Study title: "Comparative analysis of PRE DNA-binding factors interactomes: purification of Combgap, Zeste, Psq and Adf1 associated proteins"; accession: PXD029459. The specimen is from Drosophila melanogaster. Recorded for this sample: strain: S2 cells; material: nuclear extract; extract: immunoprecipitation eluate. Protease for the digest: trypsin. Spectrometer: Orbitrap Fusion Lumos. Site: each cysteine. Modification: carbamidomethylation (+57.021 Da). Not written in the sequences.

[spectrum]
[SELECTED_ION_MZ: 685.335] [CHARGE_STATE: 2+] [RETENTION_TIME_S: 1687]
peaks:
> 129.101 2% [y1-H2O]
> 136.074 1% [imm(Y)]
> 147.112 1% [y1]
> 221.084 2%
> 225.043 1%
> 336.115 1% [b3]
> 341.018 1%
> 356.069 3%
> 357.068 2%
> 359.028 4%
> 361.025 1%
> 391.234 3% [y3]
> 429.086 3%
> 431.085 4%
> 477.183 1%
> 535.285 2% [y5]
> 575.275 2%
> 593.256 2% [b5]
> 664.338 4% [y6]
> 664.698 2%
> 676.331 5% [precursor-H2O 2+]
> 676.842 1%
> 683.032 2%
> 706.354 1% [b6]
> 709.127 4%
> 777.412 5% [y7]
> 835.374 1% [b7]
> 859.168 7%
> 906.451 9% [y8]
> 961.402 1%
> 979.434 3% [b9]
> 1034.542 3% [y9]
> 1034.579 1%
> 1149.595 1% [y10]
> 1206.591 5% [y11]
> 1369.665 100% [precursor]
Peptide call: YGDKEIEGSPFK
Assignment confidence: 99%
Mods: none; Chemical formula: C62H92N14O21; Calculated mass: 1368.6561 Da; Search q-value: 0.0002; Protein: Filamin-A (cher, Q9VEN1); Precursor neutral mass: 1368.655 Da